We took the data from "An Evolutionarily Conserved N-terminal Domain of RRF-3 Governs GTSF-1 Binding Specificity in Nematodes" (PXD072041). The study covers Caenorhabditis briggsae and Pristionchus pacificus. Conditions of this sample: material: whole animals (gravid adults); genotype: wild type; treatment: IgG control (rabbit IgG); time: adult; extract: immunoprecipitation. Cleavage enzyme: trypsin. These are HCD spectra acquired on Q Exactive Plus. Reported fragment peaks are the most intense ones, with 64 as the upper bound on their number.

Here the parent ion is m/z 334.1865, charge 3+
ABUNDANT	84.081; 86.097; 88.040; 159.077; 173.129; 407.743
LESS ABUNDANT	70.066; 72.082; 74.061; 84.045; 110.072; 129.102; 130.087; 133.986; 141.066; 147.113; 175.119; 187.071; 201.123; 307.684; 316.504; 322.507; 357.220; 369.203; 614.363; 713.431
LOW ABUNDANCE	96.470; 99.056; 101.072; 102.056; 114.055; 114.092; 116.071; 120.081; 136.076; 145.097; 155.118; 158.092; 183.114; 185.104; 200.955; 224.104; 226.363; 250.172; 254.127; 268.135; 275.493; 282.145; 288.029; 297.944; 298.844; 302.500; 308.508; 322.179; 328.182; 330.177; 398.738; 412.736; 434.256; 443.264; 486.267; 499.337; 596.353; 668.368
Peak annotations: P immonium = 70.066; V immonium = 72.082; y1++ = 74.061; K-NH3 immonium = 84.081; a1 = 88.040; y1-H2O = 129.102; y1-NH3 = 130.087; y1 = 147.113; a2 = 159.077; int TV-CO = 173.129; int TV-H2O = 183.114; b2 = 187.071; int TV = 201.123; y4++ = 250.172; y5++ = 307.684; prec-H2O+++ = 328.182; y6++ = 357.220; y7-H2O++ = 398.738; y7++ = 407.743; y8-H2O++ = 434.256; y8++ = 443.264; y4 = 499.337; y5-H2O = 596.353; y5 = 614.363; y6 = 713.431
Putative peptide: DATVDRPVK
Posterior probability: 99%
PTMs: none
Share of listed intensity explained: 64%
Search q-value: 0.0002
Protein: Carboxypeptidase (WBGene00090070, A0A2A6BFV7)
Residues: 1403-1411
Organism: Pristionchus pacificus
Observed mass: 999.538 Da
Residues the ladder does not order: R6-V8